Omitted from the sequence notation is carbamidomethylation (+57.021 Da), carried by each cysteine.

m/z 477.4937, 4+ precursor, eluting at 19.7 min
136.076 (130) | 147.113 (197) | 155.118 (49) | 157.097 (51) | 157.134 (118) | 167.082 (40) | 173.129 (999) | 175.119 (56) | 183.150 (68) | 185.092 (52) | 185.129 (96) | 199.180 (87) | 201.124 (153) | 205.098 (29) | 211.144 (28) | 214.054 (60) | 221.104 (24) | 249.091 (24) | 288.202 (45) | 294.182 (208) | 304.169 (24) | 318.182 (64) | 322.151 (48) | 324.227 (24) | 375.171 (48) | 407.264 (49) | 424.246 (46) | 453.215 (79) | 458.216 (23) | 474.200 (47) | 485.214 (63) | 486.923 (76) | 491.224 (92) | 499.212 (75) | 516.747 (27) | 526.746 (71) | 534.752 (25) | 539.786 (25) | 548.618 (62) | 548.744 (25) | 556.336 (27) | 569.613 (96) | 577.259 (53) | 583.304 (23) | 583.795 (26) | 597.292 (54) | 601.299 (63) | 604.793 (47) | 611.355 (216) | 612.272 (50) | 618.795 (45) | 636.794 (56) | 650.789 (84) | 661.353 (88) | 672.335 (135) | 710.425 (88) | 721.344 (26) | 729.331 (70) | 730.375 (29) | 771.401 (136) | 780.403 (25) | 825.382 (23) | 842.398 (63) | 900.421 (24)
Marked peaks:
m/z 173.13: a2
m/z 611.36: y5
m/z 294.18: y2
m/z 147.11: y1
m/z 201.12: b2
m/z 569.61: y15 3+
m/z 661.35: y12 2+
m/z 710.43: y6
m/z 486.92: y13 3+
m/z 318.18: int(GFI)
m/z 157.10: int(VG)
m/z 407.26: y3
m/z 424.25: y7 2+
m/z 205.10: int(GF)
m/z 539.79: y10 2+
m/z 249.09: int(TM[Oxidation])
Candidates, best first:
1. TVTM[Oxidation]HKDSSGHVGFIFK - 99%
Calculated monoisotopic mass: 1905.9407 Da
Error: +2.6 ppm
Organism: Mus musculus
Stretches of unproven order: T1-V2, T3-M4, K6-D7, S8-G10, G13-F14

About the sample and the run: Sample from Mus musculus. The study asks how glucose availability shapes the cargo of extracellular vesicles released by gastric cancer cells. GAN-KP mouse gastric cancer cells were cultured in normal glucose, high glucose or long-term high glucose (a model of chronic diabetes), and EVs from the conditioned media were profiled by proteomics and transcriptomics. Conditions of this sample: strain: GAN-KP gastric cancer cells; material: extracellular vesicles from conditioned medium. Proteolysis: trypsin. Spectra from Q Exactive.